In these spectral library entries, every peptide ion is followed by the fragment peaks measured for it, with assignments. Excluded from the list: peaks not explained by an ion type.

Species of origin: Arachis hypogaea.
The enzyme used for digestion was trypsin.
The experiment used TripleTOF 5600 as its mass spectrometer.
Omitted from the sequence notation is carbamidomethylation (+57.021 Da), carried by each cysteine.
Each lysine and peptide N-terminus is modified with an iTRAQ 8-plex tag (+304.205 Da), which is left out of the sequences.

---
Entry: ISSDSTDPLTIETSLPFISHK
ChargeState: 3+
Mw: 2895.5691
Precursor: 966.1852
moz: [110.07, 358.21, 418.30, 445.24, 451.31, 487.32, 505.33, 516.81, 588.38, 675.40, 707.40, 788.48, 794.42, 992.48, 1010.48, 1032.62, 1107.54, 1303.66, 1321.68, 1333.79, 1416.75]
int: [133, 174, 611, 122, 513, 112, 211, 119, 239, 291, 243, 105, 150, 119, 999, 425, 264, 172, 145, 120, 214]
ion: ["immonium H", "internal LPF", "b1+", "internal SLPF", "y1+", "b2-H2O+", "b2+", "y6++", "y2+", "y3+", "b4+", "y4+", "b5+", "b7-H2O+", "b7+", "y6+", "b8+", "b10-H2O+", "b10+", "y9+", "b11-H2O+"]
Probability correct: 0.99